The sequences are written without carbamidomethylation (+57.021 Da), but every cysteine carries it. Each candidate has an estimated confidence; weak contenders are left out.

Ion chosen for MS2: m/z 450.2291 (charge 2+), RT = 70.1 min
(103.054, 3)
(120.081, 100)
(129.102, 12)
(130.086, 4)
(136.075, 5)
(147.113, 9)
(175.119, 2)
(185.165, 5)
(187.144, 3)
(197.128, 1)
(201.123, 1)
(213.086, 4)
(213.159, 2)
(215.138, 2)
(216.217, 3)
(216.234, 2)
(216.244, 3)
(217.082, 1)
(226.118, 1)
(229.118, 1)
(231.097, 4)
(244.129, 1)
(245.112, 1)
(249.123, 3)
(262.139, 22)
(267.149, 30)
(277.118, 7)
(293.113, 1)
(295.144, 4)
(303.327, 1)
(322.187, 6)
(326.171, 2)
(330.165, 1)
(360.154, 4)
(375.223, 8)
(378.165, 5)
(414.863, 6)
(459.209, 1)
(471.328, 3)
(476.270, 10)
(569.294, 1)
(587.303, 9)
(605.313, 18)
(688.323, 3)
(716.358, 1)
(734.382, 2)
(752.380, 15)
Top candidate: FFETIDK
Assignment confidence: very strong, 99%
Mods: none
Monoisotopic mass: 898.4436 Da
Mass error: +0.0 ppm
From protein: Alanine--tRNA ligase (alaS, B9L7F6)
Location: 354-360
Measured neutral mass: 898.444 Da
Peak identities: 120.081 is imm(F), 129.102 is y1-H2O, 130.086 is y1-NH3, 147.113 is y1, 187.144 is internal TI-CO, 197.128 is internal TI-H2O, 201.123 is internal ID-CO, 213.086 is internal ET-H2O, 215.138 is internal TI, 229.118 is internal ID, 231.097 is internal ET, 244.129 is y2-H2O, 245.112 is y2-NH3, 249.123 is internal FE-CO, 262.139 is y2, 267.149 is a2, 277.118 is internal FE, 295.144 is b2, 330.165 is internal TID, 360.154 is internal FET-H2O, 375.223 is y3, 378.165 is internal FET, 459.209 is internal ETID, 476.270 is y4, 587.303 is y5-H2O, 605.313 is y5, 752.380 is y6

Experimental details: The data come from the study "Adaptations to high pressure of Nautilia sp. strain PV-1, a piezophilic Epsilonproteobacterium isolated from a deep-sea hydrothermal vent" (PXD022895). Sample from Nautilia sp. PV-1. Experimental condition: strain: PV-1; material: cells; genome: NZ_CP026530. Protease: trypsin. Analysis was carried out on Q Exactive HF.